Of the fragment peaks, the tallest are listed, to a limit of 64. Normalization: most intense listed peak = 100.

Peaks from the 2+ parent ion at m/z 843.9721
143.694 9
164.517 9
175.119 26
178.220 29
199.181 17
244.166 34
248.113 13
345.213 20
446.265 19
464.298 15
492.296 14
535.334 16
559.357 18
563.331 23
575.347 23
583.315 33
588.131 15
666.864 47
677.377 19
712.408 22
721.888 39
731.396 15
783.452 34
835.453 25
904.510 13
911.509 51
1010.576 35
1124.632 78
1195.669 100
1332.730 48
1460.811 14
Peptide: LIQHANVQAHSSLIR (0.99)
Modifications: none
Chemical formula: C73H123N25O21
Theoretical neutral mass: 1685.9325 Da
Precursor error: -1.7 ppm
Matched intensity: 74%
Cleavages seen: 9 of 14
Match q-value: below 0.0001
Precursor neutral mass: 1685.930 Da
Residues the ladder does not order: L1-Q3, S11-I14
Annotated peaks:
175.119  y1
199.181  a2
464.298  a4
492.296  b4
535.334  a5
563.331  b5
575.347  y5
666.864  y12^2+
677.377  b6
712.408  y6
721.888  y13-18^2+
783.452  y7
835.453  p-17^2+
904.510  b8
911.509  y8
1010.576  y9
1124.632  y10
1195.669  y11
1332.730  y12

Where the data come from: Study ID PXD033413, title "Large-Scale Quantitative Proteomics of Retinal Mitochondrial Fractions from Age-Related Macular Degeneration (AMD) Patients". This sample is of Homo sapiens origin. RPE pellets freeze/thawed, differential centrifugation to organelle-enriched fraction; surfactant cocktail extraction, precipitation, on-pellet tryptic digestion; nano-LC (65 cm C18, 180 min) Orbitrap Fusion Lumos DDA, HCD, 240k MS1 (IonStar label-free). Experimental condition: material: retinal pigment epithelium, organelle-enriched fraction; clinical group: no AMD (Minnesota Grading System stage 1). Proteolytic enzyme: trypsin. The measurements were made on Orbitrap Fusion Lumos.